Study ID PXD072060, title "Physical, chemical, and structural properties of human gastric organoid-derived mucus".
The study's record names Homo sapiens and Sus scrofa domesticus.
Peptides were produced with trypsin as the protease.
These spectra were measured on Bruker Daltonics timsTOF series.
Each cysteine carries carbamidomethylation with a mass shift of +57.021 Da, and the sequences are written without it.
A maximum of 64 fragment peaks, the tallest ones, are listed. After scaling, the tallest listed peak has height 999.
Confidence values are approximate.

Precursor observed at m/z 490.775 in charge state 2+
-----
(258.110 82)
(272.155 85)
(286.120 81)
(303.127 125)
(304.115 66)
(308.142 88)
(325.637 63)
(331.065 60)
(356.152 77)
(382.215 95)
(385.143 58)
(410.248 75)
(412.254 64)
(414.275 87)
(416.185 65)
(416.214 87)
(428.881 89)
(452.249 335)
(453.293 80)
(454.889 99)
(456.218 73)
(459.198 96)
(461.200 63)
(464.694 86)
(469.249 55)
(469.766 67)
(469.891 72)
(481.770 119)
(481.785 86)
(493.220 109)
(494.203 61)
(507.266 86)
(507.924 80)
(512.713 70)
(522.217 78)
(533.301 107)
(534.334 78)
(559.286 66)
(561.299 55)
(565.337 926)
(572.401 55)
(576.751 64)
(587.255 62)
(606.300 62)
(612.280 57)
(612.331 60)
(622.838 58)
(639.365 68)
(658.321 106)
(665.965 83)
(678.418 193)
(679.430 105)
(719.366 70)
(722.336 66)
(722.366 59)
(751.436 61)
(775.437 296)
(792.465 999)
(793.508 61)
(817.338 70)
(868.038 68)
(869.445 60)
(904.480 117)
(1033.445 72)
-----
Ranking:
1. STNIIASFK	0.99
Modified residues: none
Elemental formula: C44H73N11O14
Monoisotopic mass: 979.5338 Da
Backbone bonds with an ion: 4 of 8
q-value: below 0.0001
Peak identities:
-----
(258.110 82) ?
(272.155 85) ?
(286.120 81) ?
(303.127 125) b3+
(304.115 66) ?
(308.142 88) ?
(325.637 63) ?
(331.065 60) ?
(356.152 77) ?
(382.215 95) ?
(385.143 58) ?
(410.248 75) ?
(412.254 64) internal NIIA
(414.275 87) ?
(416.185 65) ?
(416.214 87) b4+
(428.881 89) ?
(452.249 335) y4+
(453.293 80) ?
(454.889 99) ?
(456.218 73) ?
(459.198 96) ?
(461.200 63) ?
(464.694 86) ?
(469.249 55) ?
(469.766 67) ?
(469.891 72) ?
(481.770 119) precursor-H2O++
(481.785 86) ?
(493.220 109) ?
(494.203 61) ?
(507.266 86) ?
(507.924 80) ?
(512.713 70) ?
(522.217 78) ?
(533.301 107) ?
(534.334 78) ?
(559.286 66) ?
(561.299 55) ?
(565.337 926) y5+
(572.401 55) ?
(576.751 64) ?
(587.255 62) ?
(606.300 62) ?
(612.280 57) ?
(612.331 60) ?
(622.838 58) ?
(639.365 68) ?
(658.321 106) ?
(665.965 83) ?
(678.418 193) y6+
(679.430 105) ?
(719.366 70) ?
(722.336 66) ?
(722.366 59) ?
(751.436 61) ?
(775.437 296) y7-NH3+
(792.465 999) y7+
(793.508 61) ?
(817.338 70) ?
(868.038 68) ?
(869.445 60) ?
(904.480 117) ?
(1033.445 72) ?
-----